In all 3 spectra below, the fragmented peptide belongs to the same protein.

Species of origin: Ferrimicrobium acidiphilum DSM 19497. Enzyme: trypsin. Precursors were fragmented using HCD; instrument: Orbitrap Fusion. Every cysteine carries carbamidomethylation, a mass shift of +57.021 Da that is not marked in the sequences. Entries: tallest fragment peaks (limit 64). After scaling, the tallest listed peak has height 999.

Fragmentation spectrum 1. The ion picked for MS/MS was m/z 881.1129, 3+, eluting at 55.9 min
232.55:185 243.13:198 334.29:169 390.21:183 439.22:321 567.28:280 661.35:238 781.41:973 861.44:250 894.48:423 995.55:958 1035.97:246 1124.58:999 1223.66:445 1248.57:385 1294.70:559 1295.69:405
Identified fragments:
| m/z | ion |
|---|---|
| 439.22 | y3 |
| 567.28 | y4 |
| 781.41 | y6 |
| 894.48 | y7 |
| 995.55 | y8 |
| 1124.58 | y9 |
| 1223.66 | y10 |
| 1294.70 | y11 |
| 243.13 | b2 |
| 661.35 | b6 |
| 861.44 | b8 |
| 1248.57 | b12 |
ID: IEFASLEASANDVAVETITLQYEK - near certain

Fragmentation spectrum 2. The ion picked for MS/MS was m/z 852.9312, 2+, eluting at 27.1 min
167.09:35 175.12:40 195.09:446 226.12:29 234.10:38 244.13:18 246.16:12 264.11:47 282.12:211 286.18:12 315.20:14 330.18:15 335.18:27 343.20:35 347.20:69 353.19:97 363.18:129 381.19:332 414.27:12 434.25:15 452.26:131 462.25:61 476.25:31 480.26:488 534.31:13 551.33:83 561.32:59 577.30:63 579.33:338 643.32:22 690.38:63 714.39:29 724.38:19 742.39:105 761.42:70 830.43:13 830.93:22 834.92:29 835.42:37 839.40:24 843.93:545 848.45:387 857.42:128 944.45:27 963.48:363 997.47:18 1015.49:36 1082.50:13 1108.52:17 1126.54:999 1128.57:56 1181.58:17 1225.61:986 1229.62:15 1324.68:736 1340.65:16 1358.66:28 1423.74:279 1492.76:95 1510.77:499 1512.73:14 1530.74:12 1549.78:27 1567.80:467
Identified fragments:
| m/z | ion |
|---|---|
| 175.12 | y1 |
| 246.16 | y2 |
| 347.20 | y3 |
| 476.25 | y4 |
| 577.30 | y5 |
| 690.38 | y6 |
| 761.42 | y7 |
| 848.45 | y8 |
| 963.48 | y9 |
| 1126.54 | y10 |
| 1225.61 | y11 |
| 1324.68 | y12 |
| 1423.74 | y13 |
| 1510.77 | y14 |
| 1567.80 | y15 |
| 195.09 | b2 |
| 282.12 | b3 |
| 381.19 | b4 |
| 480.26 | b5 |
| 579.33 | b6 |
| 742.39 | b7 |
| 857.42 | b8 |
| 944.45 | b9 |
| 1015.49 | b10 |
| 1128.57 | b11 |
| 1229.62 | b12 |
| 1358.66 | b13 |
| 1530.74 | b15 |
| 330.18 | y3-NH3 |
| 830.43 | y8-H2O |
| 1108.52 | y10-H2O |
| 1492.76 | y14-H2O |
| 1549.78 | y15-H2O |
| 264.11 | b3-H2O |
| 363.18 | b4-H2O |
| 462.25 | b5-H2O |
| 561.32 | b6-H2O |
| 724.38 | b7-H2O |
| 839.40 | b8-H2O |
| 997.47 | b10-H2O |
| 1340.65 | b13-H2O |
| 1512.73 | b15-H2O |
| 167.09 | a2 |
| 353.19 | a4 |
| 452.26 | a5 |
| 551.33 | a6 |
| 714.39 | a7 |
| 843.93 | prec-H2O²⁺ |
| 226.12 | GSV-H2O internal |
| 244.13 | GSV internal |
| 286.18 | SVV internal |
| 343.20 | GSVV internal |
ID: HGSVVVYDSALTETAR - near certain

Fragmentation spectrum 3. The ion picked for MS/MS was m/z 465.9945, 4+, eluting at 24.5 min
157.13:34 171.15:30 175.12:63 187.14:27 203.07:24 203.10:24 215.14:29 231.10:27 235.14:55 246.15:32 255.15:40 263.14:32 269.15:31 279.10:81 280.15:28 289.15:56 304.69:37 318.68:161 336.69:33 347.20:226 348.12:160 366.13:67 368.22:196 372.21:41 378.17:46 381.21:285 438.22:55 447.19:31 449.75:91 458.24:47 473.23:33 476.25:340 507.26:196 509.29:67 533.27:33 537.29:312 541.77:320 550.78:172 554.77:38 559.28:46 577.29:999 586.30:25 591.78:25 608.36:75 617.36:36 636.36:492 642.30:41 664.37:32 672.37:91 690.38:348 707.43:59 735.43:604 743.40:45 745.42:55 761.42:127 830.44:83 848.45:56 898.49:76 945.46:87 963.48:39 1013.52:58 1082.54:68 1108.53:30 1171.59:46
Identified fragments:
| m/z | ion |
|---|---|
| 175.12 | y1 |
| 246.15 | y2 |
| 347.20 | y3 |
| 476.25 | y4 |
| 577.29 | y5 |
| 289.15 | y5²⁺ |
| 690.38 | y6 |
| 761.42 | y7 |
| 381.21 | y7²⁺ |
| 848.45 | y8 |
| 963.48 | y9 |
| 438.22 | b4 |
| 537.29 | b5 |
| 269.15 | b5²⁺ |
| 636.36 | b6 |
| 318.68 | b6²⁺ |
| 735.43 | b7 |
| 368.22 | b7²⁺ |
| 898.49 | b8 |
| 449.75 | b8²⁺ |
| 1013.52 | b9 |
| 507.26 | b9²⁺ |
| 550.78 | b10²⁺ |
| 1171.59 | b11 |
| 586.30 | b11²⁺ |
| 458.24 | y4-H2O |
| 559.28 | y5-H2O |
| 280.15 | y5-H2O²⁺ |
| 672.37 | y6-H2O |
| 336.69 | y6-H2O²⁺ |
| 743.40 | y7-H2O |
| 372.21 | y7-H2O²⁺ |
| 830.44 | y8-H2O |
| 945.46 | y9-H2O |
| 473.23 | y9-H2O²⁺ |
| 1108.53 | y10-H2O |
| 554.77 | y10-H2O²⁺ |
| 1082.54 | b10-H2O |
| 541.77 | b10-H2O²⁺ |
| 509.29 | a5 |
| 608.36 | a6 |
| 707.43 | a7 |
| 187.14 | LT-CO internal |
| 203.07 | DS internal |
| 203.10 | TE-CO internal |
| 215.14 | LT internal |
| 231.10 | TE internal |
| 235.14 | VY-CO internal |
| 263.14 | VY internal |
| 279.10 | YD internal |
| 348.12 | YDS-H2O internal |
| 366.13 | YDS internal |
| 378.17 | VYD internal |
ID: RHGSVVVYDSALTETAR - near certain

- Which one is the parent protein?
  T4-like virus tail tube protein gp19 (FEAC_09130, A0A0D8FVS7).

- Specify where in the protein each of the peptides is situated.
  RHGSVVVYDSALTETAR (105-121), HGSVVVYDSALTETAR (106-121), IEFASLEASANDVAVETITLQYEK (132-155).

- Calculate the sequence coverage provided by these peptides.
  41 of 160 residues; coverage 26%.